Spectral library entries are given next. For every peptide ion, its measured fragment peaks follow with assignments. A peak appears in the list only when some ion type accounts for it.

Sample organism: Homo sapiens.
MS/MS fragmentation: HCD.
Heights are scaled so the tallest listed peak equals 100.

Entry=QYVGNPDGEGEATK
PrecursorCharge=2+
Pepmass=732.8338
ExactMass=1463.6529
mass/charge	Relative intensity	Annotation
101.071	8	a1
129.102	14	y1-H2O
130.086	6	y1-NH3
136.075	100	imm(Y)
147.112	12	y1
173.055	6	int DG
248.160	9	y2
264.133	31	a2
271.139	8	int VGN
274.118	16	b2-H2O
292.129	18	b2
319.196	7	y3
373.186	5	b3-H2O
374.167	8	b3-NH3
391.196	8	b3
452.207	8	y9²⁺
505.259	14	y5
544.249	6	b5-H2O
691.324	21	y7
723.827	15	p-H2O²⁺
806.346	5	y8
885.390	6	y9-H2O
903.403	51	y9
1074.471	19	y11
1173.536	14	y12
Posterior probability: 0.99

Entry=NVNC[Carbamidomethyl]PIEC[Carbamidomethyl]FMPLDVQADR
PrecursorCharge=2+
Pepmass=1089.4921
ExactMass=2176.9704
mass/charge	Relative intensity	Annotation
133.043	4	imm(C(cam))
175.118	23	y1
183.148	16	int PI-CO
186.123	29	a2
197.091	3	b2-NH3
211.143	8	int PI
214.118	48	b2
247.085	8	int NC[Carbamidomethyl]-CO
275.079	28	int NC[Carbamidomethyl]
290.144	6	y2
310.151	2	b3-H2O
311.133	5	b3-NH3
328.160	24	b3
340.185	14	int PIE
361.181	12	y3
371.173	13	int C[Carbamidomethyl]PI
372.131	3	int NC[Carbamidomethyl]P
374.148	3	int VNC[Carbamidomethyl]
460.195	3	a4
471.163	4	b4-NH3
485.215	4	int NC[Carbamidomethyl]PI
488.190	27	b4
489.244	16	y4
500.215	11	int C[Carbamidomethyl]PIE
588.307	38	y5
647.284	4	int PIEC[Carbamidomethyl]F
681.300	2	b6-NH3
698.322	3	b6
703.333	13	y6
778.324	5	int PIEC[Carbamidomethyl]FM
810.346	3	b7-NH3
816.414	4	y7
827.367	3	b7
845.896	8	y14²⁺
896.451	3	y8-NH3
913.469	100	y8
916.905	2	y15-H2O²⁺
925.911	3	y15²⁺
1044.510	32	y9
1191.577	22	y10
1351.608	31	y11
1462.634	5	y12-H2O
1480.650	25	y12
1593.737	6	y13
1690.787	40	y14
1850.825	4	y15
Posterior probability: 0.99

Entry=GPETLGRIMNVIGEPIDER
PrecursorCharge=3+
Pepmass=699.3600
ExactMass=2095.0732
mass/charge	Relative intensity	Annotation
175.119	14	y1
186.124	7	int NV-CO
199.107	3	int PE-CO
214.119	2	int NV
227.103	4	int PE
304.162	55	y2
326.169	3	int PID
371.175	99	y6-NH3²⁺
419.191	3	y3
612.296	6	y5-NH3
629.326	48	y5
740.356	3	y6-H2O
758.366	9	y6
798.372	3	y7-NH3
815.391	100	y7
910.470	2	y8-H2O
928.477	83	y8
1027.547	13	y9
1141.588	13	y10
Posterior probability: 0.90